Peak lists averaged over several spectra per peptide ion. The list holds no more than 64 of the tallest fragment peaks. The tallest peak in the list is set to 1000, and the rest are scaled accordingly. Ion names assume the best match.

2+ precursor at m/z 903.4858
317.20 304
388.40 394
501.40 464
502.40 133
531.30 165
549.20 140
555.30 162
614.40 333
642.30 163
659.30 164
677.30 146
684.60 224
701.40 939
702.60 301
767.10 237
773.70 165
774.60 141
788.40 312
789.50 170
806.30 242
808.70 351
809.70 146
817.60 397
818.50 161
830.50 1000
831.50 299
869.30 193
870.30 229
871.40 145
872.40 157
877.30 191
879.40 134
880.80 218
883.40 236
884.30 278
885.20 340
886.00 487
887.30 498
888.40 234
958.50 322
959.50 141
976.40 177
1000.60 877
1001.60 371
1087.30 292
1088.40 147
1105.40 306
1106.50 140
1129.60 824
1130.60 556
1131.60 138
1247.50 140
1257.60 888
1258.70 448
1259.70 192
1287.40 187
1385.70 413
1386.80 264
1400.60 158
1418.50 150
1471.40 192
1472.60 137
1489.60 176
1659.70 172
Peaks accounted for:
| m/z | ion |
|---|---|
| 317.20 | y3+ |
| 388.40 | y4+ |
| 501.40 | y5+ |
| 614.40 | y6+ |
| 701.40 | y7+ |
| 830.50 | y8+ |
| 1000.60 | y10+ |
| 1129.60 | y11+ |
| 1257.60 | y12+ |
| 1385.70 | y13+ |
| 767.10 | y14++ |
| 817.60 | y15++ |
| 549.20 | b5+ |
| 677.30 | b6+ |
| 806.30 | b7+ |
| 976.40 | b9+ |
| 1105.40 | b10+ |
| 1489.60 | b14+ |
| 1659.70 | b16+ |
| 531.30 | b5-H2O+ |
| 659.30 | b6-H2O+ |
| 788.40 | b7-H2O+ |
| 958.50 | b9-H2O+ |
| 1400.60 | b13-H2O+ |
| 502.40 | y5+ isotope |
| 702.60 | y7+ isotope |
| 789.50 | b7-H2O+ isotope |
| 831.50 | y8+ isotope |
| 959.50 | b9-H2O+ isotope |
| 1001.60 | y10+ isotope |
| 1106.50 | b10+ isotope |
| 1130.60 | y11+ isotope |
| 1258.70 | y12+ isotope |
| 1386.80 | y13+ isotope |
Leading candidate: TATFQQEVAESILAGIK
Confidence in the match: 99%
Molecular formula: C80H132N20O27
Calculated mass: 1804.9571 Da
Matched intensity: 66%
Species: Escherichia coli

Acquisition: In terms of species, the sample is from Escherichia coli. Dissociation method: CID. MS2 resolution: low (0.5 m/z tolerance).